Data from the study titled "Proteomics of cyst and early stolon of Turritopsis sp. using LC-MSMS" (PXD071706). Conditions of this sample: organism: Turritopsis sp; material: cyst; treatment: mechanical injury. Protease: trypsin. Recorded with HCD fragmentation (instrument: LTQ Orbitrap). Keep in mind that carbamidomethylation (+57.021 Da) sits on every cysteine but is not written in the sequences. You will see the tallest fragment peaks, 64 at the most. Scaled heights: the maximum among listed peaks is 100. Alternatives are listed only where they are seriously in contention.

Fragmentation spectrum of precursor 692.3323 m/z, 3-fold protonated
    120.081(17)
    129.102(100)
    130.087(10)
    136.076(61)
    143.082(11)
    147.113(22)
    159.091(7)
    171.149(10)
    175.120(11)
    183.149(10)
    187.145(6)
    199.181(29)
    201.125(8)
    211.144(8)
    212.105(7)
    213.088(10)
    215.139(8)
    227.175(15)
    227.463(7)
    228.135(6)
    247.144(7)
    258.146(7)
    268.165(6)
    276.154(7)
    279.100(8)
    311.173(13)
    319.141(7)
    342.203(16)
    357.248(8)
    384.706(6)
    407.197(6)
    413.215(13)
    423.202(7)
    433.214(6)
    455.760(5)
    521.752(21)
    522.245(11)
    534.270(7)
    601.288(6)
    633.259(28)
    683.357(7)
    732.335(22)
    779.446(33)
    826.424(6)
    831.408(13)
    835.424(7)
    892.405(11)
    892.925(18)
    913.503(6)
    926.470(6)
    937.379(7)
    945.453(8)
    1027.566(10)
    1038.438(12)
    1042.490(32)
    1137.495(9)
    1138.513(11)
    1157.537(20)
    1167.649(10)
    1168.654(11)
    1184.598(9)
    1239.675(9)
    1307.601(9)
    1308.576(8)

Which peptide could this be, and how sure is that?
KYPIEHGIVTNWDDMEK
Reliability: very high

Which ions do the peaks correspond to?
y1-H2O = 129.102 | y1-NH3 = 130.087 | imm Y = 136.076 | y1 = 147.113 | imm W = 159.091 | y2-H2O = 258.146 | y2 = 276.154 | b6^2 = 384.706 | y3 = 407.197 | b7^2 = 413.215 | PIEHG internal = 534.270 | y15^2 = 892.405 | y7 = 937.379 | y8 = 1038.438 | y9 = 1137.495 | y11 = 1307.601